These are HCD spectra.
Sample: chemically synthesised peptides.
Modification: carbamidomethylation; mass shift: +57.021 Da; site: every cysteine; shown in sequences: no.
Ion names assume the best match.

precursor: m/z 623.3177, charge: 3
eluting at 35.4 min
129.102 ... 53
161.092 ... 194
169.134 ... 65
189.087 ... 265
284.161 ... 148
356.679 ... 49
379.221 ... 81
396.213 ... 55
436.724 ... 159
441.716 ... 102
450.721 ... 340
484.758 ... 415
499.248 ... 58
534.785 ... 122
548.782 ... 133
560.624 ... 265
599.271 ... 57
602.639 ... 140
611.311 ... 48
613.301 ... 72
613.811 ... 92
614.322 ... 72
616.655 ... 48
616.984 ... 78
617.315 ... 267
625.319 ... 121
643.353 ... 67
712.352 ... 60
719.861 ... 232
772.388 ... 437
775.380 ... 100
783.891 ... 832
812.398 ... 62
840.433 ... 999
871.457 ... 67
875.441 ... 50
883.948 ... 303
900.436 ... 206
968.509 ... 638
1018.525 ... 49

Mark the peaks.
129.102 is y(1)-H2O; 161.092 is a(2); 189.087 is b(2); 284.161 is b(3)-H2O; 441.716 is b(8)-H2O^2; 450.721 is b(8)^2; 484.758 is y(8)^2; 499.248 is b(9)^2; 548.782 is b(10)^2; 560.624 is y(14)^3; 613.301 is y(10)^2; 617.315 is precursor-H2O^3; 625.319 is y(5); 643.353 is b(6); 719.861 is y(12)^2; 772.388 is y(6); 775.380 is y(13)-NH3^2; 783.891 is y(13)^2; 840.433 is y(14)^2; 871.457 is y(7); 875.441 is y(15)-NH3^2; 883.948 is y(15)^2; 900.436 is b(8); 968.509 is y(8)

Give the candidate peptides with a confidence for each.
TSIQRGPCPVFTETFK
Estimated confidence: 99%